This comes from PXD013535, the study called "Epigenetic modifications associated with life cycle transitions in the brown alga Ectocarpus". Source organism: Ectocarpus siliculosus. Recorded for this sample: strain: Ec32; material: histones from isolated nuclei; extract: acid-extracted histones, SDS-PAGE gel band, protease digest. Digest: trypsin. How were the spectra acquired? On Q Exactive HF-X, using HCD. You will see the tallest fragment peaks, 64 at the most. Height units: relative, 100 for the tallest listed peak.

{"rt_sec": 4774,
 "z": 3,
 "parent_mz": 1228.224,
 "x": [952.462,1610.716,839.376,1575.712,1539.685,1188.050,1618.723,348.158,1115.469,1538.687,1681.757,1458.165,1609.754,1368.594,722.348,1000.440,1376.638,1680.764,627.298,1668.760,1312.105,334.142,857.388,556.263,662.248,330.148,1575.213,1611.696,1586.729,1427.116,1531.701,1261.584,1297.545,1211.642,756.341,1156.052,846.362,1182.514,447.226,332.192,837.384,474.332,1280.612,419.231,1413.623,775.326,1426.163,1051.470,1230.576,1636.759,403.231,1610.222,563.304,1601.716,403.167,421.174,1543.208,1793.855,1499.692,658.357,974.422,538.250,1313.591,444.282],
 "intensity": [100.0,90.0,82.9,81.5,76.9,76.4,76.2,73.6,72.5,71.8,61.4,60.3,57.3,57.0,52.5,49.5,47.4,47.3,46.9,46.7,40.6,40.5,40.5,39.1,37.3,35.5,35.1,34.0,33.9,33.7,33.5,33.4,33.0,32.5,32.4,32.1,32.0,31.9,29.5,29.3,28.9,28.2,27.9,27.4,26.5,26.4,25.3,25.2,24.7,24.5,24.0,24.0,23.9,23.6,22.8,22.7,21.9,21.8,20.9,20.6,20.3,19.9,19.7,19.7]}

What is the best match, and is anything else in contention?
  ISM[+15.9949]VSSFYETFPYRLDESTGQIDYDTM[+15.9949]AANAK: 99%

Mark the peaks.
| m/z | ion |
|---|---|
| 330.148 | b3-H2O |
| 332.192 | y3 |
| 334.142 | int. SM[+15.9949]V |
| 348.158 | b3 |
| 403.231 | y4 |
| 419.231 | a4 |
| 421.174 | int. SM[+15.9949]VS |
| 447.226 | b4 |
| 658.357 | y7-CH4SO |
| 722.348 | y7 |
| 837.384 | y8 |
| 1000.440 | y9 |
| 1051.470 | y10-CH4SO |
| 1115.469 | y10 |
| 1156.052 | y21-CH4SO²⁺ |
| 1188.050 | y21²⁺ |
| 1261.584 | y22²⁺ |
| 1312.105 | y23²⁺ |
| 1376.638 | y24²⁺ |
| 1413.623 | y13 |
| 1426.163 | y25-CH4SO²⁺ |
| 1458.165 | y25²⁺ |
| 1531.701 | b26²⁺ |
| 1543.208 | y27-CH4SO²⁺ |
| 1575.213 | y27²⁺ |
| 1575.712 | y27²⁺+i |
| 1586.729 | y28-CH4SO²⁺ |
| 1601.716 | y15 |
| 1610.222 | y28-NH3²⁺ |
| 1618.723 | y28²⁺ |

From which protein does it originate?
Serine hydroxymethyltransferase (SHMT2, D8LUA3), residues 163 to 194.